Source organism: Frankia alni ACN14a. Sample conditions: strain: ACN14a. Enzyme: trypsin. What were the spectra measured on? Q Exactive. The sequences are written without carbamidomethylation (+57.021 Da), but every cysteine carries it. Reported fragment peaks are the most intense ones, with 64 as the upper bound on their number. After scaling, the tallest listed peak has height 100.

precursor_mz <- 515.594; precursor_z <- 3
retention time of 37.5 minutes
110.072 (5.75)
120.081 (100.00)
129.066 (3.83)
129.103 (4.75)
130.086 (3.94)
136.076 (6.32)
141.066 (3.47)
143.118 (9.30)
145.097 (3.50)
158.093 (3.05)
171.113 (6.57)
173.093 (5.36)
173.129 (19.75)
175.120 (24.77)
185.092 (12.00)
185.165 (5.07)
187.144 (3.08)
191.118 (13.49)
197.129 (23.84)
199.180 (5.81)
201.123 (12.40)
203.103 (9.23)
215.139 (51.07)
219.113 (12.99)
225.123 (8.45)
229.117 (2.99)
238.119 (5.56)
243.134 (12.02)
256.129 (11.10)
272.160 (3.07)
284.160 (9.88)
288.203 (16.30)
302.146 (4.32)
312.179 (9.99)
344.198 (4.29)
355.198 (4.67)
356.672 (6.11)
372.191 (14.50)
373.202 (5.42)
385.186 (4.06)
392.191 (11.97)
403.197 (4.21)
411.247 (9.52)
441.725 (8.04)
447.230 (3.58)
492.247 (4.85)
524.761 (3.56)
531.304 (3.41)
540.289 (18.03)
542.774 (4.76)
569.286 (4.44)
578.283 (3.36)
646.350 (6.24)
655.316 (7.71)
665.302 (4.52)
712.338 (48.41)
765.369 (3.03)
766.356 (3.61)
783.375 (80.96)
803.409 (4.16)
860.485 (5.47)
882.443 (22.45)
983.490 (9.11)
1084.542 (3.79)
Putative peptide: ELFATTVAGDEVHR
Confidence in the match: firm
Elemental formula: C67H105N19O23
Calculated monoisotopic mass: 1543.7631 Da
Bond coverage: 11 of 13
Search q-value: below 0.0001
From protein: Hydrolase (FRAAL2861, Q0RLU9)
Location: 192-205
Order not shown by the fragments: E1-L2, F3-A4
Ion assignments: 175.120 [y1], 312.179 [y2], 411.247 [y3], 540.289 [y4], 655.316 [y5], 712.338 [y6], 356.672 [y6++], 783.375 [y7], 392.191 [y7++], 882.443 [y8], 441.725 [y8++], 983.490 [y9], 492.247 [y9++], 1084.542 [y10], 542.774 [y10++], 243.134 [b2], 158.093 [y1-NH3], 765.369 [y7-H2O], 569.286 [y11-H2O++], 225.123 [b2-H2O], 372.191 [b3-H2O], 215.139 [a2], 129.066 [internal AG], 143.118 [internal VA-CO], 145.097 [internal AT-CO], 171.113 [internal VA], 173.093 [internal AT], 173.129 [internal TV-CO], 185.092 [internal TT-H2O], 191.118 [internal FA-CO], 201.123 [internal TV], 203.103 [internal TT], 219.113 [internal FA], 229.117 [internal EV], 272.160 [internal TVA], 110.072 [imm. H], 120.081 [imm. F]